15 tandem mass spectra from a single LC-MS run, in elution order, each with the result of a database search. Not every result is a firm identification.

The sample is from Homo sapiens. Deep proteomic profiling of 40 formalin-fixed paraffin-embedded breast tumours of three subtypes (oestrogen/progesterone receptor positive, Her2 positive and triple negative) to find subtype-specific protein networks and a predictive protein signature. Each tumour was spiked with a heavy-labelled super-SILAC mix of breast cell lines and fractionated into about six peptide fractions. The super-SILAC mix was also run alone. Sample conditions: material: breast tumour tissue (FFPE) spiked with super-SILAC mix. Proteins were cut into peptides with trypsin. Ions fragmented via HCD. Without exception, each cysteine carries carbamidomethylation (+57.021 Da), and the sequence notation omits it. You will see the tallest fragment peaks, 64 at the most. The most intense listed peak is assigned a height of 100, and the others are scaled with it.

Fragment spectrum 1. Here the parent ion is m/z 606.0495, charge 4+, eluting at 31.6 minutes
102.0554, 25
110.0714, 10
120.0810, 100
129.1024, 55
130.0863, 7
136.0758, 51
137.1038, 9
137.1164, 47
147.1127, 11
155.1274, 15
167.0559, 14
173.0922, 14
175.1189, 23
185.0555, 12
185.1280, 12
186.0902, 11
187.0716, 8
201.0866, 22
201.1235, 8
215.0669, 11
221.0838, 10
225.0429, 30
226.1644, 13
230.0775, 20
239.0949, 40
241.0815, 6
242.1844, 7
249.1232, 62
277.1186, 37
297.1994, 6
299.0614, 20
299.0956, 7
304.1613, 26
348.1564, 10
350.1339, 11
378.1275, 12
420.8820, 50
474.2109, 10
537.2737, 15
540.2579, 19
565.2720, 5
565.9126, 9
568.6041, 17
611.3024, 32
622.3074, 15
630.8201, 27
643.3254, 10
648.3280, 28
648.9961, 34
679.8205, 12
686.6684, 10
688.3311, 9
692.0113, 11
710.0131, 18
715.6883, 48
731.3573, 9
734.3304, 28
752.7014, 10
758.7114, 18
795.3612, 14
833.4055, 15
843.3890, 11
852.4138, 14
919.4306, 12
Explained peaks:
175.1189 → y1+
304.1613 → y2+
630.8201 → y9++
420.8820 → y9+++
688.3311 → y10++
568.6041 → y13+++
611.3024 → y14+++
648.9961 → y15+++
692.0113 → y16+++
715.6883 → y17+++
758.7114 → y18+++
277.1186 → b2+
348.1564 → b3+
622.3074 → y9-NH3++
679.8205 → y10-NH3++
843.3890 → y13-H2O++
249.1232 → a2+
173.0922 → internal EA-CO
201.0866 → internal EA
242.1844 → internal LK
102.0554 → immonium E
120.0810 → immonium F
Ranked matches: {"FEAELKAEQDERKREEEER": 0.99}
Elemental formula: C100H161N31O39; Species: Homo sapiens; Stretches of unproven order: A7-Q9, E11-E17

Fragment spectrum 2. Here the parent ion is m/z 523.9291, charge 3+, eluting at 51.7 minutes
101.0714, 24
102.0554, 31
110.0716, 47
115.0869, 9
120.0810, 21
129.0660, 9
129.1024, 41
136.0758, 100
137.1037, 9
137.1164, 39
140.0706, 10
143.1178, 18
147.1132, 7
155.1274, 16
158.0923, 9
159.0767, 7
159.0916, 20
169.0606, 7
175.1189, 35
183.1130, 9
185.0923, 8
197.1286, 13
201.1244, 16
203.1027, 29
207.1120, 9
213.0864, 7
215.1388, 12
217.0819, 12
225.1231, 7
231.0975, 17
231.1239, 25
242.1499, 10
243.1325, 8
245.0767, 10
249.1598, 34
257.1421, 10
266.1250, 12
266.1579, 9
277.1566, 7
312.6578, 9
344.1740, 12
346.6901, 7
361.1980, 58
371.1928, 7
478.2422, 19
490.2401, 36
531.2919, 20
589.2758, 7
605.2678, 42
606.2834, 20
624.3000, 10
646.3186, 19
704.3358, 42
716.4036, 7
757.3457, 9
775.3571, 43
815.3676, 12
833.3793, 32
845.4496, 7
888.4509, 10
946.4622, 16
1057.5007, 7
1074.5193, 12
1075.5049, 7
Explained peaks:
175.1189 → y1+
361.1980 → y2+
490.2401 → y3+
605.2678 → y4+
704.3358 → y5+
833.3793 → y6+
946.4622 → y7+
1074.5193 → y8+
231.0975 → b2+
312.6578 → b5++
158.0923 → y1-NH3+
344.1740 → y2-NH3+
815.3676 → y6-H2O+
1057.5007 → y8-NH3+
213.0864 → b2-H2O+
478.2422 → b4-H2O+
203.1027 → a2+
215.1388 → internal LE-CO
217.0819 → internal DE-CO
225.1231 → internal LE-H2O
242.1499 → internal QL
243.1325 → internal LE
245.0767 → internal DE
266.1250 → internal HQ
371.1928 → internal QLE
101.0714 → immonium Q
102.0554 → immonium E
110.0716 → immonium H
159.0916 → immonium W
Ranked matches: {"TEKHQLEVDEWR": 0.99}
Elemental formula: C68H104N20O23; Species: Homo sapiens; Stretches of unproven order: T1-E2, K3-H4

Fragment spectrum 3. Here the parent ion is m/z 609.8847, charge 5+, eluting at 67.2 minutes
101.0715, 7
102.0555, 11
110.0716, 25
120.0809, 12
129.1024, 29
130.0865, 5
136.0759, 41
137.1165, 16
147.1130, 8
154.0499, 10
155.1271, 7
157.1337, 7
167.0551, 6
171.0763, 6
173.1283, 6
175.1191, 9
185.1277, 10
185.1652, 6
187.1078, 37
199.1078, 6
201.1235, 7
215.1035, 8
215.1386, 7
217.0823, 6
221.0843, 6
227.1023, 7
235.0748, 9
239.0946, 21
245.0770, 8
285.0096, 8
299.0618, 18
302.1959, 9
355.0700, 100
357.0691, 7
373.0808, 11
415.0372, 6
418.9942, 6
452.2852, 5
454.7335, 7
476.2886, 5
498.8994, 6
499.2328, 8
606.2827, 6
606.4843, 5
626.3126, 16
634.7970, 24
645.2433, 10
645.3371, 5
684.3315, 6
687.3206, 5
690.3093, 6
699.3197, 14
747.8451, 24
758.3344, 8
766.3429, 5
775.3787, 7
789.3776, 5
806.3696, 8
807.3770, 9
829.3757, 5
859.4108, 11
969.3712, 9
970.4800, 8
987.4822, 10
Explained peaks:
175.1191 → y1+
454.7335 → y7++
606.2827 → y10++
634.7970 → y11++
699.3197 → y12++
747.8451 → y13++
498.8994 → y13+++
829.3757 → y14++
245.0770 → b2+
645.2433 → b5+
758.3344 → b6+
690.3093 → y12-H2O++
217.0823 → a2+
102.0555 → immonium E
110.0716 → immonium H
120.0809 → immonium F
136.0759 → immonium Y
499.2328 → y13+++ isotope
Ranked matches: {"DEREDITHTYKYPEGSSEEREAFTR": 0.90}
Elemental formula: C129H193N37O49; Species: Homo sapiens; Stretches of unproven order: D1-E2, R3-D5, T7-K11, S16-E18, E19-T24

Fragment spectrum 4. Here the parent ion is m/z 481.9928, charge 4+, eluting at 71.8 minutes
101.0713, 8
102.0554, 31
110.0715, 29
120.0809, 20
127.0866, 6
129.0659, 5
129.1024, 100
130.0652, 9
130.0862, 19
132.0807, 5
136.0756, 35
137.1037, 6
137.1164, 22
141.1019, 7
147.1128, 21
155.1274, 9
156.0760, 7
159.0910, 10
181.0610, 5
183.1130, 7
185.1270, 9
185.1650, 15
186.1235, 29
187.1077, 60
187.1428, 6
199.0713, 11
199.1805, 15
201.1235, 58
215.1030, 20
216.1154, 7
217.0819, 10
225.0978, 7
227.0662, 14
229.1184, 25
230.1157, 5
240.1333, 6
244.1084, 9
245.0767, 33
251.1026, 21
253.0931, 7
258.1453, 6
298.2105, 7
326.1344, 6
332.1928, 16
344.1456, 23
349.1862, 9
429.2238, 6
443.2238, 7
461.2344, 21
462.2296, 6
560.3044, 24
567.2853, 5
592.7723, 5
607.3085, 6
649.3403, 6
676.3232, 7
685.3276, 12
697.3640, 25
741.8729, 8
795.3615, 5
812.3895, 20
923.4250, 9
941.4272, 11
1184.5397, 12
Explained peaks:
147.1128 → y1+
332.1928 → y3+
461.2344 → y4+
560.3044 → y5+
697.3640 → y6+
349.1862 → y6++
812.3895 → y7+
941.4272 → y8+
1184.5397 → y10+
592.7723 → y10++
685.3276 → y12++
741.8729 → y13++
229.1184 → b2+
344.1456 → b3+
129.1024 → y1-H2O+
130.0862 → y1-NH3+
258.1453 → y2-NH3+
443.2238 → y4-H2O+
795.3615 → y7-NH3+
923.4250 → y8-H2O+
676.3232 → y12-H2O++
326.1344 → b3-H2O+
201.1235 → a2+
429.2238 → internal GKGW
101.0713 → immonium Q
102.0554 → immonium E
110.0715 → immonium H
159.0910 → immonium W
Ranked matches: {"VEDVLGKGWEN(deam)HVEGQK": 0.99}
Elemental formula: C84H129N23O29; Species: Homo sapiens; Stretches of unproven order: V1-E2, G6-K7, G8-W9, G15-Q16

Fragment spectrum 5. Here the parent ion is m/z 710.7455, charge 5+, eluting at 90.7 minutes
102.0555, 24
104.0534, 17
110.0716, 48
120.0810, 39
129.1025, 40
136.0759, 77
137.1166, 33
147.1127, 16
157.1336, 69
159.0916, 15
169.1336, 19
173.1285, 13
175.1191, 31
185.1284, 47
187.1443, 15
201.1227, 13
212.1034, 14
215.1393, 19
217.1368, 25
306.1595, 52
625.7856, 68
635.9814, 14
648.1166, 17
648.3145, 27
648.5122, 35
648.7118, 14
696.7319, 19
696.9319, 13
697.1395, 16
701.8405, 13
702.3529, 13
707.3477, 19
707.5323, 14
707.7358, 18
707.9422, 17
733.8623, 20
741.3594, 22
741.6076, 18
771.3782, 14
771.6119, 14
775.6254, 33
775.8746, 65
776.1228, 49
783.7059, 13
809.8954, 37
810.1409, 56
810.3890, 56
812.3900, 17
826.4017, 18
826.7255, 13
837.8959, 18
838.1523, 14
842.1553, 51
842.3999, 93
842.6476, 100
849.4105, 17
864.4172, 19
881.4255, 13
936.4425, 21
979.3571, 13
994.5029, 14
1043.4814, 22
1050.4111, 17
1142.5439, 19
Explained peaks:
175.1191 → y1+
306.1595 → y2+
625.7856 → y10++
635.9814 → y15+++
783.7059 → y19+++
648.1166 → y26^5
185.1284 → b2+
157.1336 → a2+
102.0555 → immonium E
104.0534 → immonium M
110.0716 → immonium H
648.3145 → y26^5 isotope
648.5122 → y26^5 2nd isotope
648.7118 → y26^5 3rd isotope
Ranked matches: {"ALEHHRSEIQAEQDRKIEEVRDAMENEMR": 0.90}
Elemental formula: C144H237N49O52S2; Species: Homo sapiens; Stretches of unproven order: A1-L2, H4-Q10, A11-D14, R15-E19, V20-E27

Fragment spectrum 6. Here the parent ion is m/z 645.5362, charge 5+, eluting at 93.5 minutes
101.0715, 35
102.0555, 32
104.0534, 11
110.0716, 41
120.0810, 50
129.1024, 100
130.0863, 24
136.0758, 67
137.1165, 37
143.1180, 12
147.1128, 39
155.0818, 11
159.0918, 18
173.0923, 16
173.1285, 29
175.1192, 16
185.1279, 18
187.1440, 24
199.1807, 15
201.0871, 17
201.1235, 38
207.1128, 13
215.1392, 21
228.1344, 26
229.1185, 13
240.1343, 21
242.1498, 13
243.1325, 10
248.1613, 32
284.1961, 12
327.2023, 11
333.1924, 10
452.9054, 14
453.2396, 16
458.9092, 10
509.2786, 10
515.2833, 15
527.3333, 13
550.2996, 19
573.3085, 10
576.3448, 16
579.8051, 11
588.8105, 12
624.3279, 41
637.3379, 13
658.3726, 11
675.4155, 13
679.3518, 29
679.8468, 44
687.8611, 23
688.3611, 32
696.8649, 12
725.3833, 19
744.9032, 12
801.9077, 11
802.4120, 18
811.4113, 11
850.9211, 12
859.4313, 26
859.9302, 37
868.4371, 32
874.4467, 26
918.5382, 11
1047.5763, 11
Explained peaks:
147.1128 → y1+
248.1613 → y2+
576.3448 → y5+
675.4155 → y6+
918.5382 → y8+
1047.5763 → y9+
588.8105 → y10++
624.3279 → y11++
688.3611 → y12++
744.9032 → y13++
802.4120 → y14++
859.9302 → y15++
696.8649 → b12++
868.4371 → b15++
129.1024 → y1-H2O+
130.0863 → y1-NH3+
658.3726 → y6-NH3+
515.2833 → y9-H2O++
579.8051 → y10-H2O++
679.3518 → y12-H2O++
679.8468 → y12-NH3++
850.9211 → y15-H2O++
240.1343 → b2-H2O+
509.2786 → b9-H2O++
573.3085 → b10-H2O++
637.3379 → b11-H2O++
687.8611 → b12-H2O++
801.9077 → b14-H2O++
859.4313 → b15-H2O++
102.0555 → a1+
173.0923 → internal EA-CO
185.1279 → internal AL
187.1440 → internal TL-CO
201.0871 → internal EA
201.1235 → internal LD-CO
215.1392 → internal TL
229.1185 → internal LD
242.1498 → internal LQ
101.0715 → immonium Q
110.0716 → immonium H
Ranked matches: {"EKKALQEAHQQTLDDLQAEEDKVNTLTK": 0.90}
Elemental formula: C136H227N39O51; Stretches of unproven order: E1-T12, D21-K22, N24-L26

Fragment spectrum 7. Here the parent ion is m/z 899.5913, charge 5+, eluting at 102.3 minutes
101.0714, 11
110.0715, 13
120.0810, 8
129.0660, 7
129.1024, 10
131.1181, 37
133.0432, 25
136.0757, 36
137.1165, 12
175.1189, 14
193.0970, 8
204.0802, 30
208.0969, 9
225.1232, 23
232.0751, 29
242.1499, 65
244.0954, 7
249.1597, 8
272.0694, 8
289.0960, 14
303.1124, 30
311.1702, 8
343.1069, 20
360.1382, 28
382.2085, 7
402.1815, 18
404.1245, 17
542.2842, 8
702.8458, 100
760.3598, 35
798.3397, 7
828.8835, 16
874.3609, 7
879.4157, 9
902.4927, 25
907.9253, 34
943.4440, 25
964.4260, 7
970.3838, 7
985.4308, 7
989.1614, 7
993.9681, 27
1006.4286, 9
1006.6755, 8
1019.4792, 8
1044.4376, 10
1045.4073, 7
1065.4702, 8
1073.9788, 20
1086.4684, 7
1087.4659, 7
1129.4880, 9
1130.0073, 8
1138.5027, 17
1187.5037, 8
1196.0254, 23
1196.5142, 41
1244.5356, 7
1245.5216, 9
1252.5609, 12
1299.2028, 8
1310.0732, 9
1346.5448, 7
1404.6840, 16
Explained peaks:
175.1189 → y1+
902.4927 → y7+
1404.6840 → y11+
702.8458 → y11++
760.3598 → y12++
828.8835 → y13++
879.4157 → y14++
907.9253 → y15++
943.4440 → y16++
993.9681 → y17++
1073.9788 → y18++
1138.5027 → y19++
1196.0254 → y20++
1252.5609 → y21++
1310.0732 → y22++
1086.4684 → y27+++
1129.4880 → y28+++
242.1499 → b2+
402.1815 → b3+
874.3609 → b15++
1065.4702 → y18-NH3++
1187.5037 → y20-NH3++
225.1232 → b2-NH3+
129.0660 → internal AG
204.0802 → internal CA-CO
232.0751 → internal CA
244.0954 → internal QD
289.0960 → internal QC
303.1124 → internal CAA
404.1245 → internal CQD
101.0714 → immonium Q
110.0715 → immonium H
133.0432 → immonium C(cam)
136.0757 → immonium Y
Ranked matches: {"IQCAAGYEQSEHNVCQDIDECTAGTHN(deam)CRADQVCINLR": 0.99}
Elemental formula: C178H281N59O68S5; Species: Homo sapiens; Stretches of unproven order: I1-Q2, A4-S10, H12-C15, C28-D31, Q32-L37

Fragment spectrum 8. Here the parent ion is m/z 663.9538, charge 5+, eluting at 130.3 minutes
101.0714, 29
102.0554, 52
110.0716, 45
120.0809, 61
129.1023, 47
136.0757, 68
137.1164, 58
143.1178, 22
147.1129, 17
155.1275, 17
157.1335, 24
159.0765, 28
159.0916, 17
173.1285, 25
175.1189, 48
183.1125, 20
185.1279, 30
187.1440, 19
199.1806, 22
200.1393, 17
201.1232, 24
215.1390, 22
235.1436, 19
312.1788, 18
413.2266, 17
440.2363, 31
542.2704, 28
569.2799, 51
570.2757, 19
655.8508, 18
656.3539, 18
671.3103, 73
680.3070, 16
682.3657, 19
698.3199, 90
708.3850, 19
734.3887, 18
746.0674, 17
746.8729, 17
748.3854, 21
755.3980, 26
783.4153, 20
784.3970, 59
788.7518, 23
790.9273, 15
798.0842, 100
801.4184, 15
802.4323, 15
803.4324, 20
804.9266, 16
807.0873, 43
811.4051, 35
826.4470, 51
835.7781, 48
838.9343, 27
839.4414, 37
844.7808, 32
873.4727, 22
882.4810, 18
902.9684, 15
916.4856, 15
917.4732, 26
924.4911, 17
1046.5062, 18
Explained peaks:
175.1189 → y1+
312.1788 → y2+
440.2363 → y3+
569.2799 → y4+
698.3199 → y5+
811.4051 → y6+
924.4911 → y7+
783.4153 → y18+++
807.0873 → y19+++
844.7808 → y20+++
882.4810 → y21+++
413.2266 → b3+
542.2704 → b4+
671.3103 → b5+
784.3970 → b6+
755.3980 → b18+++
798.0842 → b19+++
835.7781 → b20+++
873.4727 → b21+++
916.4856 → b22+++
680.3070 → y5-H2O+
157.1335 → internal LA-CO
185.1279 → internal LA
101.0714 → immonium Q
102.0554 → immonium E
110.0716 → immonium H
Ranked matches: {"RQQEELLAEENQRLREQLQLLEEQHR": 0.99}
Elemental formula: C138H231N47O48; Species: Homo sapiens; Stretches of unproven order: R1-Q3, E9-L18

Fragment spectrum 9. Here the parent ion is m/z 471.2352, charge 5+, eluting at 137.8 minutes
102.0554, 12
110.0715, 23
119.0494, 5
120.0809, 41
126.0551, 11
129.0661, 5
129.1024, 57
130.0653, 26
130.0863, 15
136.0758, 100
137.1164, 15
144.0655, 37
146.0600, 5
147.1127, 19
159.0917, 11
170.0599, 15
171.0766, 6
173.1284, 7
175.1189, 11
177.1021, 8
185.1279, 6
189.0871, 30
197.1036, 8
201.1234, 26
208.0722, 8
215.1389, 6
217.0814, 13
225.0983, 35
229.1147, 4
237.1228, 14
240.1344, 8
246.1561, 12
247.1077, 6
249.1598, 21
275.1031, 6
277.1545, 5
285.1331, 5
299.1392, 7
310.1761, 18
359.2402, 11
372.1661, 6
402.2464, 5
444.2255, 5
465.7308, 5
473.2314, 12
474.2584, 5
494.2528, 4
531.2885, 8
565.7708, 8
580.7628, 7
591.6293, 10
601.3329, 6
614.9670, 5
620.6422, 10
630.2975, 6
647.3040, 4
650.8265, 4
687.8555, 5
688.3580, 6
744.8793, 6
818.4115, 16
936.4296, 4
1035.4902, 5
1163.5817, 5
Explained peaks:
147.1127 → y1+
310.1761 → y2+
237.1228 → y3++
601.3329 → y4+
687.8555 → y10++
744.8793 → y11++
818.4115 → y12++
591.6293 → y13+++
620.6422 → y14+++
217.0814 → b2+
129.1024 → y1-H2O+
130.0863 → y1-NH3+
189.0871 → a2+
173.1284 → internal LS-CO
197.1036 → internal SH-CO
201.1234 → internal LS
225.0983 → internal SH
249.1598 → internal YL-CO
277.1545 → internal YL
285.1331 → internal HF
372.1661 → internal SHF
102.0554 → immonium E
110.0715 → immonium H
120.0809 → immonium F
136.0758 → immonium Y
688.3580 → y10++ isotope
Ranked matches: {"DTYLSHFNPRDYLEKYYK": 0.99}
Elemental formula: C110H154N26O32; Species: Homo sapiens; Stretches of unproven order: D1-T2, Y3-L4, P9-E14

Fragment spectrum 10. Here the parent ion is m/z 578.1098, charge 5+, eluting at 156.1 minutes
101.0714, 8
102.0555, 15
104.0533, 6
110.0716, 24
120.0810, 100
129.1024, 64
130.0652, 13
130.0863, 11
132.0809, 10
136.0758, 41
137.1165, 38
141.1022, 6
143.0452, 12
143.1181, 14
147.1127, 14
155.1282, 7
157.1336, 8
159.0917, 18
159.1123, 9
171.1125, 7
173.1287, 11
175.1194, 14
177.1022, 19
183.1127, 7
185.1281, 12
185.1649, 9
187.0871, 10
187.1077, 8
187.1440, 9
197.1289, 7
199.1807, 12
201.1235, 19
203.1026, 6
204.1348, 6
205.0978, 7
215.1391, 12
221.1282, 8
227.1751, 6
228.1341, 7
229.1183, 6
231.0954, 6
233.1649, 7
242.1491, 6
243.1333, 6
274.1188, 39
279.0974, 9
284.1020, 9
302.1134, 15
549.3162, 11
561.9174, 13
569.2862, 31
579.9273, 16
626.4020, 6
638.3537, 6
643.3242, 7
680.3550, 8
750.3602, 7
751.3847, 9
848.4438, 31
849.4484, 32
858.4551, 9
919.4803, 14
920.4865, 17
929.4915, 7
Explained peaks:
147.1127 → y1+
204.1348 → y2+
569.2862 → y11++
750.3602 → y14++
680.3550 → y19+++
848.4438 → b7+
129.1024 → y1-H2O+
130.0863 → y1-NH3+
187.1077 → y2-NH3+
102.0555 → immonium E
120.0810 → immonium F
136.0758 → immonium Y
849.4484 → b7+ isotope
Ranked matches: {"KFTKVEDIIEAINTFPYRGGSTNTGK": 0.60}

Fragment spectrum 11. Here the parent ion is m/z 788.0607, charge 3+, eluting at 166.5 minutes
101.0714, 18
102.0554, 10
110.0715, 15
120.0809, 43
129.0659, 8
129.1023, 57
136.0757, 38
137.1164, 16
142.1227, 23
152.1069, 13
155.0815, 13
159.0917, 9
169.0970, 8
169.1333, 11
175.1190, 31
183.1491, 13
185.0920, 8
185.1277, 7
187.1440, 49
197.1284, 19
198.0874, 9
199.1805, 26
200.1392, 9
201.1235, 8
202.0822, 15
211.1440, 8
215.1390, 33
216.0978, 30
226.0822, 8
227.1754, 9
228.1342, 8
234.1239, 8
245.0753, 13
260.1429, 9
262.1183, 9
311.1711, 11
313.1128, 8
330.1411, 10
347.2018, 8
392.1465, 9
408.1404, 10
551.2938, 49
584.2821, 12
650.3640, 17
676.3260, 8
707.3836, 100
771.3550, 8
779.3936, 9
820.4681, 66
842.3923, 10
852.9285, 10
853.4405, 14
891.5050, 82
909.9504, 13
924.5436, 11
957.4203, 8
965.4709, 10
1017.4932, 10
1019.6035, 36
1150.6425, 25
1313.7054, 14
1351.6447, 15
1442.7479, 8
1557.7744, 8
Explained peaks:
175.1190 → y1+
347.2018 → y3+
551.2938 → y5+
650.3640 → y6+
707.3836 → y7+
820.4681 → y8+
891.5050 → y9+
1019.6035 → y10+
1150.6425 → y11+
1313.7054 → y12+
1442.7479 → y13+
1557.7744 → y14+
779.3936 → y14++
852.9285 → y15++
909.9504 → y16++
1017.4932 → y18++
215.1390 → b2+
965.4709 → y17-NH3++
197.1284 → b2-H2O+
311.1711 → b3-H2O+
187.1440 → a2+
185.1277 → internal AL
198.0874 → internal TN-H2O
200.1392 → internal KA
202.0822 → internal NS
216.0978 → internal TN
234.1239 → internal NF-CO
245.0753 → internal DE
260.1429 → internal MK
262.1183 → internal NF
330.1411 → internal NSQ
392.1465 → internal FDE
408.1404 → internal DEY
101.0714 → immonium Q
102.0554 → immonium E
120.0809 → immonium F
136.0757 → immonium Y
Ranked matches: {"LTNSQNFDEYMKALGVGFATR": 0.99}
Elemental formula: C104H160N28O33S; Species: Homo sapiens; Stretches of unproven order: L1-T2, S4-Q5, G17-F18, A19-T20

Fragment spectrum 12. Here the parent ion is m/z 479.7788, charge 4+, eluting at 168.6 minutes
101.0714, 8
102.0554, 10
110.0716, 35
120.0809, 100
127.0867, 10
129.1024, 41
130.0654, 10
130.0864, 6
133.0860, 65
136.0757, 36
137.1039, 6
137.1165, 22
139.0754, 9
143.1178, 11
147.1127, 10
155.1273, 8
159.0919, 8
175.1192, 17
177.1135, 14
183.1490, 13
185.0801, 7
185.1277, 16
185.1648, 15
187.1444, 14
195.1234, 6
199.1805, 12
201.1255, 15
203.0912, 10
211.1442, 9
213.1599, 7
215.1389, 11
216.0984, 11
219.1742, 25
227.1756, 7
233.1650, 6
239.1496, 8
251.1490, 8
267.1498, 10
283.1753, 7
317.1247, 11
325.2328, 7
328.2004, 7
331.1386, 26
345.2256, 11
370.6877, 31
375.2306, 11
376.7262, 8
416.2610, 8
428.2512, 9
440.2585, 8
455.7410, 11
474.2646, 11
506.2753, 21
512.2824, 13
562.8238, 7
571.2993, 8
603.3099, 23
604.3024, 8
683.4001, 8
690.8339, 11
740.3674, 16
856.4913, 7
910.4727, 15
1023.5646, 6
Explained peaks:
175.1192 → y1+
345.2256 → y3+
474.2646 → y4+
603.3099 → y5+
740.3674 → y6+
370.6877 → y6++
910.4727 → y8+
455.7410 → y8++
1023.5646 → y9+
512.2824 → y9++
683.4001 → b5+
328.2004 → y3-NH3+
267.1498 → a2+
102.0554 → immonium E
110.0716 → immonium H
120.0809 → immonium F
Ranked matches: {"FFKIFPLLGLHEEGLR": 0.99}
Elemental formula: C94H142N22O21; Species: Homo sapiens; Stretches of unproven order: F1-F5, P6-L7, G9-L10, G14-L15

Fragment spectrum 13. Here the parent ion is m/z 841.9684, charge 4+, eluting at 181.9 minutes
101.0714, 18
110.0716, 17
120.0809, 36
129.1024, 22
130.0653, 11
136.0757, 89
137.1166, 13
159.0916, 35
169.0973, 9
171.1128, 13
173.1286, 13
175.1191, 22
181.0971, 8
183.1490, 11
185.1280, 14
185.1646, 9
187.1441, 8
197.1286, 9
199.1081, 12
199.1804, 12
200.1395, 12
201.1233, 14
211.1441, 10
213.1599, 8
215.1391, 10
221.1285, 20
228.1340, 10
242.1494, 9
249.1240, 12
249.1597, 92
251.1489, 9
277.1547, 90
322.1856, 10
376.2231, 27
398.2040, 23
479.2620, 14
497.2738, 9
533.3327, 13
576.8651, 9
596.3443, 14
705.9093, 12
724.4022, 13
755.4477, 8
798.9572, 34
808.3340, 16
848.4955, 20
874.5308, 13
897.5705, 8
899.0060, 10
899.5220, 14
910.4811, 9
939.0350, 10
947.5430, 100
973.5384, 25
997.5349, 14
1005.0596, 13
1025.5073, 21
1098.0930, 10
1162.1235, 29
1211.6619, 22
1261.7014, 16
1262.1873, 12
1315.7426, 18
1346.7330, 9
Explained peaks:
175.1191 → y1+
576.8651 → y10++
705.9093 → y12++
755.4477 → y13++
798.9572 → y14++
848.4955 → y15++
899.0060 → y16++
947.5430 → y17++
1005.0596 → y18++
1098.0930 → y19++
1162.1235 → y21++
1211.6619 → y22++
973.5384 → y27+++
277.1547 → b2+
376.2231 → b3+
939.0350 → y17-NH3++
249.1597 → a2+
169.0973 → internal AP
171.1128 → internal VA
173.1286 → internal TV-CO
181.0971 → internal PT-H2O
185.1280 → internal AL
185.1646 → internal LV-CO
187.1441 → internal IT-CO
197.1286 → internal IT-H2O
199.1081 → internal PT
201.1233 → internal TV
213.1599 → internal LV
215.1391 → internal IT
228.1340 → internal VGA
242.1494 → internal QI
398.2040 → internal PDGK
497.2738 → internal PDGKV
596.3443 → internal PDGKVV
101.0714 → immonium Q
136.0757 → immonium Y
159.0916 → immonium W
Ranked matches: {"YLVAPDGKVVGAWDPTVSVEEVRPQITALVR": 0.99}
Elemental formula: C153H246N40O45; Species: Homo sapiens; Stretches of unproven order: Y1-L2, P5-V9, G11-A12, V22-V30

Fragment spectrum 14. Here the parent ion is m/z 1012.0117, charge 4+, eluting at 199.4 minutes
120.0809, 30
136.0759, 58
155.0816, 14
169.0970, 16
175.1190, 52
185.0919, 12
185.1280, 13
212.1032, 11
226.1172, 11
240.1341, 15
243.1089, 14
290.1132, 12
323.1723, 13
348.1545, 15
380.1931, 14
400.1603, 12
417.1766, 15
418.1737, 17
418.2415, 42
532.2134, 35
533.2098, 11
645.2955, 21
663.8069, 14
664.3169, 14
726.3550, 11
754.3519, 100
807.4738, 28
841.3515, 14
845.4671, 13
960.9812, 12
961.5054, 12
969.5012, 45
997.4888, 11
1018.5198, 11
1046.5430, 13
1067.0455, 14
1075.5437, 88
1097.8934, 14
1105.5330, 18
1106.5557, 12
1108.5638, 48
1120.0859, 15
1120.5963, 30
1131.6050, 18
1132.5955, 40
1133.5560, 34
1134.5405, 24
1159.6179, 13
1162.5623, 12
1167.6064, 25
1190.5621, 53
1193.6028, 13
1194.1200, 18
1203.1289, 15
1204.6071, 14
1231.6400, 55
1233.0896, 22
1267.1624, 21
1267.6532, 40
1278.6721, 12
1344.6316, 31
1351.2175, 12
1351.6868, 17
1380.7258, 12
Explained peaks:
175.1190 → y1+
418.2415 → y3+
969.5012 → y15++
1075.5437 → y17++
1167.6064 → y19++
1203.1289 → y20++
1231.6400 → y21++
1267.1624 → y22++
1351.2175 → y24++
1046.5430 → y30+++
1097.8934 → y32+++
185.0919 → b2+
348.1545 → b3+
754.3519 → b6+
1133.5560 → b11+
1190.5621 → b12+
1344.6316 → b14+
960.9812 → y15-NH3++
1018.5198 → y16-NH3++
1067.0455 → y17-NH3++
1194.1200 → y20-H2O++
417.1766 → b4-H2O+
663.8069 → b14-H2O++
664.3169 → b14-NH3++
726.3550 → a6+
1162.5623 → a12+
155.0816 → internal PG
169.0970 → internal PA
185.1280 → internal AL
212.1032 → internal GPG
226.1172 → internal PGA
240.1341 → internal PAA
323.1723 → internal PGPA
380.1931 → internal PGPGA
120.0809 → immonium F
136.0759 → immonium Y
1267.6532 → y22++ isotope
Ranked matches: {"(ac)-AAYSYRPGPGAGPGPAAGAALPDQSFLWNVFQRVDKDR": 0.90}
Elemental formula: C183H270N52O53; Species: Homo sapiens; Stretches of unproven order: A1-A2, S4-R6, P7-G8, P9-A11, P13-G14, P15-A16, A20-L21, P22-D23, Q24-D35, K36-D37

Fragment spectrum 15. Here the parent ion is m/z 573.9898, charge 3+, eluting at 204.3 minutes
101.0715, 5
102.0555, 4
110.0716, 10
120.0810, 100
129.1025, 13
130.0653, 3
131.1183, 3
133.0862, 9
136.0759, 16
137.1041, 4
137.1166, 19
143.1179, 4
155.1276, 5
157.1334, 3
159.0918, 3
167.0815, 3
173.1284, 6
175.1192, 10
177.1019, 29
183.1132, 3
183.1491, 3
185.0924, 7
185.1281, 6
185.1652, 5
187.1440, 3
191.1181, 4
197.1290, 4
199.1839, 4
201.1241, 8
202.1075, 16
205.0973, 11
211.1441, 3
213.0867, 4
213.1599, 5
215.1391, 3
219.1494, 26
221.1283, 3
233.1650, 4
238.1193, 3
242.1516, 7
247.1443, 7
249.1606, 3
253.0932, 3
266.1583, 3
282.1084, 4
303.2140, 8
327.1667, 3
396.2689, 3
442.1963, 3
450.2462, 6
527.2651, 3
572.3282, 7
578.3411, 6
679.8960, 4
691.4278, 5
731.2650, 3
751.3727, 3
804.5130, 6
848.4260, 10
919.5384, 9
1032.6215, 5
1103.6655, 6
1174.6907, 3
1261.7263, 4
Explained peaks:
175.1192 → y1+
450.2462 → y4+
578.3411 → y5+
691.4278 → y6+
804.5130 → y7+
919.5384 → y8+
1032.6215 → y9+
1103.6655 → y10+
1174.6907 → y11+
1261.7263 → y12+
679.8960 → y13++
247.1443 → b2+
219.1494 → a2+
327.1667 → internal PSAA
120.0810 → immonium F
Ranked matches: {"FVDPSAALDLLKGAFR": 0.99}
Elemental formula: C80H126N20O22; Species: Homo sapiens; Stretches of unproven order: F1-V2, G13-F15